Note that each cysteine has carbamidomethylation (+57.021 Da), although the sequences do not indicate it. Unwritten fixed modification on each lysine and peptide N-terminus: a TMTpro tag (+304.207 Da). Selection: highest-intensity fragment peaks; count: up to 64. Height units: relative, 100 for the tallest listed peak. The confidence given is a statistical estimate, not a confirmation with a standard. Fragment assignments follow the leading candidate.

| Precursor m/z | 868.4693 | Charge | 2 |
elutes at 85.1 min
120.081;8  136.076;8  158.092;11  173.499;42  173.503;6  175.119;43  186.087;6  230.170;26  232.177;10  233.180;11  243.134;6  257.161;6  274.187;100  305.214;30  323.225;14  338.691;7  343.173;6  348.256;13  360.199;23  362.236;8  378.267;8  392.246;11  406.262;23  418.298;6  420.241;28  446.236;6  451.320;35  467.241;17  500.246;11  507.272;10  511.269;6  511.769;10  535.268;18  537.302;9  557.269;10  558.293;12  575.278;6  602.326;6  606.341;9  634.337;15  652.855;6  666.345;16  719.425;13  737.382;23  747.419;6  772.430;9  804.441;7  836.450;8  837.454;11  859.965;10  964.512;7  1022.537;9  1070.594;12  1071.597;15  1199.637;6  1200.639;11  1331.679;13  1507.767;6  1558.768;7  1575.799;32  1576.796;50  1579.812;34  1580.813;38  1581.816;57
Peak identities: 175.119 y1 | 360.199 y3 | 602.326 y5 | 772.430 y7 | 1070.594 y10 | 1199.637 y11 | 406.262 b1 | 537.302 b2 | 666.345 b3 | 737.382 b4 | 836.450 b5 | 964.512 b6 | 158.092 y1-NH3 | 343.173 y3-NH3 | 378.267 a1 | 305.214 whole tag | 1071.597 y10 M+1
Sequence: TMEAVQGLLEQGR - 99%
Mods: only the fixed ones | Calculated monoisotopic mass: 1734.9259 Da | Share of listed intensity explained: 24% | Cleavages seen: 9 of 12 | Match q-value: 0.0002

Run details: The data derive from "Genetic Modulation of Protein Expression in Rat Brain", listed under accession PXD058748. Origin (species): Rattus norvegicus. Experimental condition: material: whole brain. enzyme=trypsin. Mass spectrometer Orbitrap Fusion, fragmentation HCD.